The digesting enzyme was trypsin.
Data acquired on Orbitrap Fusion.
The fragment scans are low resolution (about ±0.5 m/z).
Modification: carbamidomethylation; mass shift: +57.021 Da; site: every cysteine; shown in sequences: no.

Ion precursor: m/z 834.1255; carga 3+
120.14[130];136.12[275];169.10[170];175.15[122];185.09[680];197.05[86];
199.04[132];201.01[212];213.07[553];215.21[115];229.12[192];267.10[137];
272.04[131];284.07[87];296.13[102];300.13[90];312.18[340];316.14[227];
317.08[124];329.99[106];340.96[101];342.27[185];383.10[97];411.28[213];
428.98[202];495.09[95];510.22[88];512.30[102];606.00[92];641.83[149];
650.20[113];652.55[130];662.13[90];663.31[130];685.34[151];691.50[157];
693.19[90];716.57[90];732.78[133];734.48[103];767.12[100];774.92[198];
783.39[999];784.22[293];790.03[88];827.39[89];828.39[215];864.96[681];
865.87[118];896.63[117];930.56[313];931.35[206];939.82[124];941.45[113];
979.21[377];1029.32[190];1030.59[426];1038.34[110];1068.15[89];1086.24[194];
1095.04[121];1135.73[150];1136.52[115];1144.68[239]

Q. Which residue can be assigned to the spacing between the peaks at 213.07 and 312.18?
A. The residue matching the gap of 99.11 is valine (V), residue mass 99.07.

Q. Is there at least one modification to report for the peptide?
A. No, nothing to report.

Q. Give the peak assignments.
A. 175.15 y1 +R, 691.50 y5, 828.39 y6 +H, 941.45 y7 +L, 641.83 y10++ +LDI, 685.34 y11++ +S, 783.39 y13++ +PV, 864.96 y14++ +Y, 930.56 y15++ +M, 1030.59 y17++ +SL, 1095.04 y18++ +E, 1144.68 y19++ +V, 213.07 b2 +VI, 312.18 b3 +V, 510.22 b5-H2O, 896.63 b16-H2O++, 185.09 a2, 120.14 Imm-F, 136.12 Imm-Y

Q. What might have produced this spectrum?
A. VIVESLMYPVSLDILHQIFQR - 99%

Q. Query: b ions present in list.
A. b2 and b3.

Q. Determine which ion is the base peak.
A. The peak at m/z 783.39 is the ion y13++, which here means the last 13 residues (PVSLDILHQIFQR), charge 2+.

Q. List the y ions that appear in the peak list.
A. y1, y5, y6, y7, y10, y11, y13, y14, y15, y17, y18 and y19.

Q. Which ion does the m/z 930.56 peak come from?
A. The annotation at m/z 930.56 is y15++, which stands for the last 15 residues (MYPVSLDILHQIFQR), charge 2+.